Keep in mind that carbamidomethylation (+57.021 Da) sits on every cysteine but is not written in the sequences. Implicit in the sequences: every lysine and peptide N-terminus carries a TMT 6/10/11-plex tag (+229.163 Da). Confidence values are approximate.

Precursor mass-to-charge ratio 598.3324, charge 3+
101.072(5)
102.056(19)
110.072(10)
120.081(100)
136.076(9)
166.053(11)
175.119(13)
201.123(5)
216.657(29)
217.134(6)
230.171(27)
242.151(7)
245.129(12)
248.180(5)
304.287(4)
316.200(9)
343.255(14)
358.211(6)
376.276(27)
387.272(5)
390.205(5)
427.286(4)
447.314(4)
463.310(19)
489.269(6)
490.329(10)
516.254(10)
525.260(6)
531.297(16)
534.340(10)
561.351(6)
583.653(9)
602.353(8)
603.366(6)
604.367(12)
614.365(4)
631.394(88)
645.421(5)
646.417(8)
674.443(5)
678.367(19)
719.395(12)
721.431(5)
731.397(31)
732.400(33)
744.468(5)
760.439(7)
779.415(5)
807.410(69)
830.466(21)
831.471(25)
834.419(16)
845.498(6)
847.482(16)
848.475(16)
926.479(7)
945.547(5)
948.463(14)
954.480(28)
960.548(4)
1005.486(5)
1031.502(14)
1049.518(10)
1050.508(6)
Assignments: 175.119 = y1 +R | 387.272 = y3 +IV | 534.340 = y4 +F | 631.394 = y5 +P | 316.200 = y5^2 | 343.255 = b1 +L | 604.367 = b3 +FN | 719.395 = b4 +D | 834.419 = b5 +D | 948.463 = b6 +N | 1049.518 = b7 +T | 614.365 = y5-17 | 1031.502 = b7-18 | 358.211 = internal IPF | 120.081 = Imm-F | 230.171 = whole tag
First choice: LFNDDNTIPFIVR
Certainty: 99%
Runners-up: -
Mods: only the fixed ones; Calculated mass: 1791.9722 Da; Matched intensity: 38%; Cleavages seen: 10 of 12; From protein: S1 RNA-binding domain-containing protein 1 (Srbd1, D4A9B0); Position in protein: 231-243; Organism: Rattus norvegicus; Neutral mass: 1791.975 Da; Order not fixed by the main ion series: F2-N3, I11-V12

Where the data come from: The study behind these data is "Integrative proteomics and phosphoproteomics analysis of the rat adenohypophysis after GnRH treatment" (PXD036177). The sample analysed here came from Rattus norvegicus. Digestion of the proteins employed trypsin. Instrument: Q Exactive HF; fragmentation: HCD.